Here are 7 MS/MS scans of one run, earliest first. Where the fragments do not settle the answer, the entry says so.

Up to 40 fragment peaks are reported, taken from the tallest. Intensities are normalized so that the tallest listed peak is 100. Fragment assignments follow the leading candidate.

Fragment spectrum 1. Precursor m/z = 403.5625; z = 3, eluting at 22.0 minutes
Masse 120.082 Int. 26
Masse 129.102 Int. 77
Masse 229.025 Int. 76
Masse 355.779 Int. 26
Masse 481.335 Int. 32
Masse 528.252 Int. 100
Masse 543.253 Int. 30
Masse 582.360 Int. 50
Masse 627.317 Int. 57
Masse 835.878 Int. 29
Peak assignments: {"y4": 528.252, "b6": 582.360, "y5": 627.317}
Ranked matches:
* KGISPVVSEHR | 60%
* none of these | 40%
Neutral mass: 1207.666 Da

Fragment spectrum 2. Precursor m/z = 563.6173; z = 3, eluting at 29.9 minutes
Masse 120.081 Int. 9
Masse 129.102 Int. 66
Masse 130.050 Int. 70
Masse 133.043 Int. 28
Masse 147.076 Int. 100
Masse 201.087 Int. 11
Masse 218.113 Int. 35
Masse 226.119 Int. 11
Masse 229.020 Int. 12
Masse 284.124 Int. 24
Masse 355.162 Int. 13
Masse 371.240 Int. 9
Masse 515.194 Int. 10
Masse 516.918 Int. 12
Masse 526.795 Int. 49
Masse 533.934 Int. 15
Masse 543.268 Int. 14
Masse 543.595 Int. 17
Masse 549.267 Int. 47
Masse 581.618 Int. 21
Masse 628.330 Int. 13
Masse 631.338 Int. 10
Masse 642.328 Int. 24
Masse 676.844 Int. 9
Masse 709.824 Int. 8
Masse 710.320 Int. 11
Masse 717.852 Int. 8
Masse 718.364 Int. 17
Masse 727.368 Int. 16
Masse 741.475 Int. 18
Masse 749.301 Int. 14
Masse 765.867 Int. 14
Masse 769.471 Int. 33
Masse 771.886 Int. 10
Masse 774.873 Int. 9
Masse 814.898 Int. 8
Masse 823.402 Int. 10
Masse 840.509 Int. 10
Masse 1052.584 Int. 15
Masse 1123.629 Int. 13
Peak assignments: {"y1-NH3": 130.050, "imm(C(cam))": 133.043, "y1": 147.076, "y2-NH3": 201.087, "y2": 218.113, "int GAP": 226.119, "int PAD": 284.124, "int APAD": 355.162, "int PADAC(cam)": 515.194, "b11++": 526.795, "b13++": 642.328, "b14-H2O++": 676.844, "b15-H2O++": 727.368, "a8": 741.475, "b8": 769.471, "b16++": 771.886, "b11": 1052.584, "b12": 1123.629}
Ranked matches:
* KRVGLSGAPADAC(cam)STAQ | 90%
Neutral mass: 1687.830 Da

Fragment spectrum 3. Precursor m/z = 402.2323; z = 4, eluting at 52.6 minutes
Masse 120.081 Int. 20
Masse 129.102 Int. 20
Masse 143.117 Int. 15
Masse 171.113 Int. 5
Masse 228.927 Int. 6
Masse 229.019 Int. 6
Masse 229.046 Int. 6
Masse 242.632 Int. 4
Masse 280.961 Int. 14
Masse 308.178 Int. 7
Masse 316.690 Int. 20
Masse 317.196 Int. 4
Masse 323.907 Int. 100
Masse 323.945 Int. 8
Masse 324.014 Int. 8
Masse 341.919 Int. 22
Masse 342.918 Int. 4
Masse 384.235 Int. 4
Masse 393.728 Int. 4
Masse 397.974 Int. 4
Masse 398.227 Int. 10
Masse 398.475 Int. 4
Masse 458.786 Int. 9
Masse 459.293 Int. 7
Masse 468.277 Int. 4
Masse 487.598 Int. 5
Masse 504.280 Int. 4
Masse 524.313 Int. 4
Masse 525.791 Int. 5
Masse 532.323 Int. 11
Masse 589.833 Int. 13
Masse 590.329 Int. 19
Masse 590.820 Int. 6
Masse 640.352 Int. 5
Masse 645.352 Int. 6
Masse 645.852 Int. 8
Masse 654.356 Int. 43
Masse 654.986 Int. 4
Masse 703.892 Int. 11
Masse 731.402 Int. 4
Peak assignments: {"imm(F)": 120.081, "y1-H2O": 129.102, "y7-NH3++": 393.728, "prec-NH3++++": 397.974, "y8++": 458.786, "y9++": 532.323, "y10++": 589.833, "y11-H2O++": 645.352, "y11-NH3++": 645.852, "y11++": 654.356, "y12++": 703.892}
Ranked matches:
* KAVEDFLRSIGRSK | 90%
Neutral mass: 1604.900 Da

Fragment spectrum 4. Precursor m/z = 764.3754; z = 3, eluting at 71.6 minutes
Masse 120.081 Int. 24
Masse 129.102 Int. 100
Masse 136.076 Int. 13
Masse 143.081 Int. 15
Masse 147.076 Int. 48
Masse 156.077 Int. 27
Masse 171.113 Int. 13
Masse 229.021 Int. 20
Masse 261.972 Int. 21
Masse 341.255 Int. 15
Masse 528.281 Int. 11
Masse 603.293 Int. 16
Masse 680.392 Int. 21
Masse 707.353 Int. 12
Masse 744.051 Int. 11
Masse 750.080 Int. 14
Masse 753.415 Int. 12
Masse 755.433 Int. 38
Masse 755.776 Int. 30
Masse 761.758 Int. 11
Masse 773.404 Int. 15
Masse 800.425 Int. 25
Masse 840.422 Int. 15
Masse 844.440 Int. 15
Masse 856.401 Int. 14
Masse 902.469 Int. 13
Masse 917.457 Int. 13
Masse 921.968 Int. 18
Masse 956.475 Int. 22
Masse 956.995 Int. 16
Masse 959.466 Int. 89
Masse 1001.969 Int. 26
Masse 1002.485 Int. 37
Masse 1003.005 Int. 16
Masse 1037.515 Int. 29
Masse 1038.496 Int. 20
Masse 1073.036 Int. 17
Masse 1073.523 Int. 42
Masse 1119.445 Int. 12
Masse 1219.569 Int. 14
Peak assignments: {"y2": 147.076, "b3": 341.255, "b7": 773.404, "b15++": 800.425, "b8": 844.440, "b17++": 921.968, "b9": 959.466, "b18++": 1001.969, "b19++": 1037.515, "b20++": 1073.036, "y12": 1219.569}
Ranked matches:
* KVISDTEADIGSNLRWGC(cam)AAAG | 90%
Neutral mass: 2290.104 Da

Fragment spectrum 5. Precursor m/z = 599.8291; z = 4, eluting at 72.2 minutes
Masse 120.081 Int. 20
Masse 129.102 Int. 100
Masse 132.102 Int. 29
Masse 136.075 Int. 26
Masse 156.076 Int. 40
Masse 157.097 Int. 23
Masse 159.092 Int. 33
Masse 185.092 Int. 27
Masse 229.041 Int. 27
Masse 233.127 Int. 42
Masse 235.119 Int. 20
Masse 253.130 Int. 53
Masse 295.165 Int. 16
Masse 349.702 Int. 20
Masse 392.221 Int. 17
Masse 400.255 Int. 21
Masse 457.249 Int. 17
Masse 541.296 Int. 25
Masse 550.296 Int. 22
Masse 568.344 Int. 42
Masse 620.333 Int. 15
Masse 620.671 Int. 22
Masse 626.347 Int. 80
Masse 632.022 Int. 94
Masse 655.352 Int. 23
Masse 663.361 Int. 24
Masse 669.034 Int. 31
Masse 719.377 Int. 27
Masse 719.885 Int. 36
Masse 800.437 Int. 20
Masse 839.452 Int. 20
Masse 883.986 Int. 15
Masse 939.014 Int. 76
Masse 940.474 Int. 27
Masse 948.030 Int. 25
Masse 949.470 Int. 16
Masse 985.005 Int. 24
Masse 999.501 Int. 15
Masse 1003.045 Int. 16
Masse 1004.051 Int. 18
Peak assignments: {"y1": 132.102, "imm(Y)": 136.075, "imm(W)": 159.092, "y2": 295.165, "y3": 392.221, "b4": 400.255, "b6": 568.344, "b17+++": 626.347, "b18+++": 669.034, "b17++": 939.014, "b18++": 1003.045}
Ranked matches:
* KAVTPAPPIKRWELSSDQPYL | 90%
Neutral mass: 2395.287 Da

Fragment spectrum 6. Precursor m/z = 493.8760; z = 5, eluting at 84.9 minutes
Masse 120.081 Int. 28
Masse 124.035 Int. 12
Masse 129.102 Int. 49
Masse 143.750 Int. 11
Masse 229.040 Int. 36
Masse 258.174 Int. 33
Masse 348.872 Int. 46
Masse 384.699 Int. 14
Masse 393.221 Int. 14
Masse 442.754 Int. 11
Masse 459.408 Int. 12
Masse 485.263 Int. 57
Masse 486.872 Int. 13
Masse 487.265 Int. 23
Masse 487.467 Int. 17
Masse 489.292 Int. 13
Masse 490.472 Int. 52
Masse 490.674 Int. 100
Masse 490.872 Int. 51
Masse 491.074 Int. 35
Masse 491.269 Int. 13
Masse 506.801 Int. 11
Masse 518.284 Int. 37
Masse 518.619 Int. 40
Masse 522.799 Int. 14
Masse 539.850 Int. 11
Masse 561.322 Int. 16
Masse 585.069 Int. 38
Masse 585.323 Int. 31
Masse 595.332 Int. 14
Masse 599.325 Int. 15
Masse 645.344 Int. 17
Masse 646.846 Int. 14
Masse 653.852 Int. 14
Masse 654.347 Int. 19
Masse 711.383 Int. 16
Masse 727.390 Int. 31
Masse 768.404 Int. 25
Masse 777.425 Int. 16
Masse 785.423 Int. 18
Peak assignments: {"imm(F)": 120.081, "y4++": 258.174, "y8+++": 348.872, "b7-NH3++": 384.699, "b7++": 393.221, "y11+++": 485.263, "prec-NH3^5": 490.472, "prec-NH3^5 iso1": 490.674, "prec-NH3^5 iso2": 490.872, "prec-NH3^5 iso3": 491.074, "b9++": 506.801, "y12+++": 518.284, "y12+++ iso1": 518.619, "y8++": 522.799, "y14+++": 599.325, "b11-NH3++": 645.344, "y10++": 653.852, "y10++ iso1": 654.347, "b12++": 711.383, "y11++": 727.390, "b7-NH3": 768.404, "b7": 785.423}
Ranked matches:
* KTRANVDKVFFDLMREIRAR | 90%
Neutral mass: 2464.344 Da

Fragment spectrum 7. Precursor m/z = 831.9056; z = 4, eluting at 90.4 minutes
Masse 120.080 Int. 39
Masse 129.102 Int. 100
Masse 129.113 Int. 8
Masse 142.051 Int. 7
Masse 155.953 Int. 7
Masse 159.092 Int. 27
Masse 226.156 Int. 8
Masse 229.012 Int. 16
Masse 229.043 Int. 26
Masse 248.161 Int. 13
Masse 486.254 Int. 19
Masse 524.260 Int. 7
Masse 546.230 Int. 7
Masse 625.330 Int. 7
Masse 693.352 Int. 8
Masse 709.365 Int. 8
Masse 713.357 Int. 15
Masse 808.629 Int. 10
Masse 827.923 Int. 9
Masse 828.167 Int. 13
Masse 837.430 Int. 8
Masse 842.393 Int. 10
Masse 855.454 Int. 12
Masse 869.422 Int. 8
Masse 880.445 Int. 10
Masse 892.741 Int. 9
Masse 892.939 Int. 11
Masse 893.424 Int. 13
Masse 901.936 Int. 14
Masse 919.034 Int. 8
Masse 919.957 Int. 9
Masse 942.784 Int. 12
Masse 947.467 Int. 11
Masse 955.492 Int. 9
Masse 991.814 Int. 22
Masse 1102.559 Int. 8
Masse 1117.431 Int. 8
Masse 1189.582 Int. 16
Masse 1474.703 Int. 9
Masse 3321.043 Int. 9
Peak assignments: {"imm(F)": 120.080, "imm(W)": 159.092, "b4": 486.254, "b12++": 693.352, "y6": 713.357, "y7": 842.393, "y15++": 869.422, "b17-H2O++": 892.939, "b17-NH3++": 893.424, "b17++": 901.936, "y16++": 919.957, "y8": 955.492, "y9": 1102.559, "y10": 1189.582}
Ranked matches:
* KEDIPSEKSEEITTGSAWFSFLESHNKLD | 90%
Neutral mass: 3323.593 Da

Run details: Sample organism: Homo sapiens. Protein digestion was performed with Lys-N. MS/MS on Orbitrap Eclipse, fragmentation by HCD.